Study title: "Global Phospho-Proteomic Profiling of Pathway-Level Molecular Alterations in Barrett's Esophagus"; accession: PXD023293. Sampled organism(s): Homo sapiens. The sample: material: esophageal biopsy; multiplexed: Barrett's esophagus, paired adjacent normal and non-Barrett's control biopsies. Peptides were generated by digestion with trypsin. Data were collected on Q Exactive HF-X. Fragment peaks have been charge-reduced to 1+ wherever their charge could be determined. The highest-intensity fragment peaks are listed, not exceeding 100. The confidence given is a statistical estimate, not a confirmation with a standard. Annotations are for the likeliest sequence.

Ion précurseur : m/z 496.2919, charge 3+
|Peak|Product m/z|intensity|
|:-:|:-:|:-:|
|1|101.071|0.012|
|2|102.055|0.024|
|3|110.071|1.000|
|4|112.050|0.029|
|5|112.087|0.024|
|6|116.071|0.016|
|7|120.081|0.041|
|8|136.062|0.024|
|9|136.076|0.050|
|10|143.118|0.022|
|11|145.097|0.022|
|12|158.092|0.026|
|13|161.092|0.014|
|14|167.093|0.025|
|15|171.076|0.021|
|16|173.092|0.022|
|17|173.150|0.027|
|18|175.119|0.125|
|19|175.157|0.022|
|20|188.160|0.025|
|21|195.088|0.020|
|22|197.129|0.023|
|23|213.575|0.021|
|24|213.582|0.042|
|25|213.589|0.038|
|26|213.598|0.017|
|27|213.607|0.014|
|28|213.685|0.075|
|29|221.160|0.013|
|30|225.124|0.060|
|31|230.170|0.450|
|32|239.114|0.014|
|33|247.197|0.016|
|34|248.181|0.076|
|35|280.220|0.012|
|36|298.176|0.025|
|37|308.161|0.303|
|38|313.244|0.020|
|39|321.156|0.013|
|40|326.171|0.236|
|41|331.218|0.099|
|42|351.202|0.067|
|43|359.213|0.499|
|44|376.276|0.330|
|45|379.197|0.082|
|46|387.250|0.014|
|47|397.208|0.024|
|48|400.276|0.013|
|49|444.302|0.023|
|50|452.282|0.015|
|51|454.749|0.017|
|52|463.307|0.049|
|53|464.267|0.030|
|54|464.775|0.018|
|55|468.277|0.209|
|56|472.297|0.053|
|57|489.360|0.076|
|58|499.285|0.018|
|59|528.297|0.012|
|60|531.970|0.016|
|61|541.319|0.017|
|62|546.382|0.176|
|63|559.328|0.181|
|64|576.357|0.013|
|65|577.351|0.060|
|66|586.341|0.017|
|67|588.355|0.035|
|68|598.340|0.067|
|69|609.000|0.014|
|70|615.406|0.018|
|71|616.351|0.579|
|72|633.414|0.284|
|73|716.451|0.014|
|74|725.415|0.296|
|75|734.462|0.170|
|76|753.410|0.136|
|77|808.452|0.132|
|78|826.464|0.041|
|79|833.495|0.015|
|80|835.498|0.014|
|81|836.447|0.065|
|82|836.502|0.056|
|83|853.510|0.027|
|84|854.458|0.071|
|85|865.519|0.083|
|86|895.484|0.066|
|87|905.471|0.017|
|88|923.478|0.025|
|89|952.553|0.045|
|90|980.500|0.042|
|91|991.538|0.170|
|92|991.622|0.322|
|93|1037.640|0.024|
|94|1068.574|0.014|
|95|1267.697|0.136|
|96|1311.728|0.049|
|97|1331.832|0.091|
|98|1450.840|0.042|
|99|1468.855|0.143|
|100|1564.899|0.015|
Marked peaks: 110.071 [H immonium], 616.351 [b4], 359.213 [b1], 230.170 [tag ion], 376.276 [y1], 725.415 [a5], 633.414 [y4], 559.328 [b3], 546.382 [y3], 734.462 [y5], 753.410 [b5], 331.218 [a1], 489.360 [y2], 854.458 [b6], 598.340 [b4-H2O], 836.447 [b6-H2O], 472.297 [b2], 980.500 [b8-H2O], 826.464 [a6], 588.355 [a4], 853.510 [y6-H2O], 923.478 [b7-H2O], 167.093 [internal GH-CO], 102.055 [E immonium], 444.302 [a2], 195.088 [internal GH], 464.775 [y7++], 615.406 [y4-H2O], 499.285 [y8-H2O++], 541.319 [b3-H2O], 239.114 [internal HT], 716.451 [y5-H2O]
Ranked matches: {"[TMT6plex]-EISGHTSGIK[TMT6plex]": "very strong, 99%"}
Theoretical neutral mass: 1485.8557 Da
Bonds covered: 9 of 9
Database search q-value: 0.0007
Taxon: Homo sapiens
Measured neutral mass: 1485.854 Da
Stretches of unproven order: none